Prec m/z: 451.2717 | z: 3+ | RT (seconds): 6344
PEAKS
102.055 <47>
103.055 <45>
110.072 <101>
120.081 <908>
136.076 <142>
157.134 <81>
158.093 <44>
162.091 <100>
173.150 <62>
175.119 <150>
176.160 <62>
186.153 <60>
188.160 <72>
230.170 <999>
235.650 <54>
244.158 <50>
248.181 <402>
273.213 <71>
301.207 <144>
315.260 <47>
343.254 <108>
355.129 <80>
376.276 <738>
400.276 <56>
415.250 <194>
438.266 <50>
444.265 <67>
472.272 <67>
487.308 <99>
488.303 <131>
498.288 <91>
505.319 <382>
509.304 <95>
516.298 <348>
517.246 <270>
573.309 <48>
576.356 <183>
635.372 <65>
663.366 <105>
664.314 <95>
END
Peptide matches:
1. (tmt)-ANTFLAEK(tmt), probability 99%
PTMs: a TMT 6/10/11-plex tag on the N-terminus and a TMT 6/10/11-plex tag on K8 | Elemental formula: C56[13C]8H104N12[15N]2O17 | Theoretical neutral mass: 1350.7913 Da | Precursor mass error: +1.5 ppm | Explained intensity: 66% | Neutral mass: 1350.793 Da
Assignments:
- intact tag, 230.170
- imm F, 120.081
- y1, 376.276
- y2, 505.319
- b3, 516.298
- b2, 415.250
- y3, 576.356
- b1, 301.207
- a3, 488.303
- b4, 663.366
- y2-H2O, 487.308
- b3-H2O, 498.288
- a1, 273.213
- a4, 635.372
- y2-H2O++, 244.158
- imm E, 102.055

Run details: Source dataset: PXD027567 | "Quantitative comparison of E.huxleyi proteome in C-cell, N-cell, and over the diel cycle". The biological material was derived from Emiliania huxleyi. For digestion, trypsin was used. Spectra from Q Exactive HF, fragmentation method HCD.